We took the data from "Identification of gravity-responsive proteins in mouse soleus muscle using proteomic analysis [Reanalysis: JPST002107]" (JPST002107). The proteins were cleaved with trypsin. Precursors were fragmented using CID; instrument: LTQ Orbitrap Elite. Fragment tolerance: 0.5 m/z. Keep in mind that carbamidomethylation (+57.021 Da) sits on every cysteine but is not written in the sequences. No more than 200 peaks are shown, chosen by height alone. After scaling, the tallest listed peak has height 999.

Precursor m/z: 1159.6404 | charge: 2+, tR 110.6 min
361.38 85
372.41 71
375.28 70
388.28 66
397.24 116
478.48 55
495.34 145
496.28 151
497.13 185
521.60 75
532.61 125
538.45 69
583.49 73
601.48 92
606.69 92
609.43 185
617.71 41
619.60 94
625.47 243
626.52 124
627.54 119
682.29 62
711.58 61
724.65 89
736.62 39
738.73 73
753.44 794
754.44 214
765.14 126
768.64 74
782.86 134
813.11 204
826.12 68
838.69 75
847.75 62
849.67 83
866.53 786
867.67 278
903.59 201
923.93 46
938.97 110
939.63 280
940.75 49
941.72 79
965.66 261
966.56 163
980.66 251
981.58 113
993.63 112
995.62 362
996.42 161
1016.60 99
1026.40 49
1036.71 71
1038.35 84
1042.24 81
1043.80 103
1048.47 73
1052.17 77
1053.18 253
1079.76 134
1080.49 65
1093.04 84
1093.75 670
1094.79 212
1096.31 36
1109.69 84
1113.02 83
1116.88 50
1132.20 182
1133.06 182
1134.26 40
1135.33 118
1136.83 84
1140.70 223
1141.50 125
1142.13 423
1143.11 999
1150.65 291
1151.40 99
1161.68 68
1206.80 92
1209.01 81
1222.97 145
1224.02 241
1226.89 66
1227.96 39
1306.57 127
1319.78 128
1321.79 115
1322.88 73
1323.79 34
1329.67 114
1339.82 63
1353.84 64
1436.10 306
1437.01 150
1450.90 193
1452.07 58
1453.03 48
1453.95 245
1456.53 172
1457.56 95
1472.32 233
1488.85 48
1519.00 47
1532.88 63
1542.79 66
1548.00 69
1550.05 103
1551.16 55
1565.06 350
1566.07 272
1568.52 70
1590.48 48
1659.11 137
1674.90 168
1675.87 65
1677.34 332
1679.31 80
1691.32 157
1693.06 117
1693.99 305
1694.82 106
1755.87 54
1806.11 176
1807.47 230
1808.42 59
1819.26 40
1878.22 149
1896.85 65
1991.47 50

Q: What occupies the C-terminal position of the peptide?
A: R (arginine).

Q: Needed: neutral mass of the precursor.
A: 2317.266 Da [(m/z − 1.00728) × 2].

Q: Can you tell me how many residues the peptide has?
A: A total of 20 residues.

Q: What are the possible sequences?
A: QSILAIQNEVEKVIQSYSIR (confidence 99%)

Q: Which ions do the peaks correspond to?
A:
- 375.28: y3
- 495.34: b5-H2O
- 496.28: b5-NH3
- 538.45: y4
- 609.43: b6-NH3
- 625.47: y5
- 736.62: b7-H2O
- 753.44: y6
- 866.53: y7
- 867.67: y7 iso1
- 903.59: y15++
- 965.66: y8
- 966.56: y8 iso1
- 980.66: b9-NH3
- 981.58: b9-NH3 iso1
- 995.62: y17++
- 1052.17: y18++
- 1079.76: b10-NH3
- 1093.75: y9
- 1094.79: y9 iso1
- 1150.65: precursor-H2O++
- 1222.97: y10
- 1321.79: y11
- 1322.88: y11 iso1
- 1353.84: b12
- 1450.90: y12
- 1452.07: y12 iso1
- 1565.06: y13
- 1674.90: y14-H2O
- 1693.06: y14
- 1693.99: b15
- 1694.82: b15 iso1
- 1806.11: y15